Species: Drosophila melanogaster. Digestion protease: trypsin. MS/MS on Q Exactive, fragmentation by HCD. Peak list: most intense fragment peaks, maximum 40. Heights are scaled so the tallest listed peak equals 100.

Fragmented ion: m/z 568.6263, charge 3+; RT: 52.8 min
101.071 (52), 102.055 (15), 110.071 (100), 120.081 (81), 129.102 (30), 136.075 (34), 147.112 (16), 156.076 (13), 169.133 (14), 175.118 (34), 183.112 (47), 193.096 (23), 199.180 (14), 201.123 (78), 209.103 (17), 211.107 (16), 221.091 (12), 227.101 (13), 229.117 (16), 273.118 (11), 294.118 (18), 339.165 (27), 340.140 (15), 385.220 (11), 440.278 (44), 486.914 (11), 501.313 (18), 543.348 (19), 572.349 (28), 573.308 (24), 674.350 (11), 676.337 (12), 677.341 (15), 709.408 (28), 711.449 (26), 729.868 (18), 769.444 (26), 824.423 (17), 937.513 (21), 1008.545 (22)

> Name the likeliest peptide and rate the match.
EVQAMHALDHANLVR
Assignment confidence: almost certain, 99%
Competing matches: n/a

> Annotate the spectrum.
[(101.071, "imm. Q"), (102.055, "a1"), (110.071, "imm. H"), (175.118, "y1"), (201.123, "a2"), (209.103, "int. HA"), (211.107, "b2-H2O"), (229.117, "b2"), (339.165, "b3-H2O"), (340.140, "int. AMH"), (501.313, "y4"), (572.349, "y5"), (573.308, "y10^2"), (674.350, "y12^2"), (709.408, "y6"), (729.868, "y13-NH3^2"), (824.423, "y7"), (937.513, "y8"), (1008.545, "y9")]

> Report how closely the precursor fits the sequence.
The theoretical value, m/z 568.6264, yields a relative error of -0.1 ppm.

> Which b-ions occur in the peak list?
b2.

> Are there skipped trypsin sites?
No missed cleavages.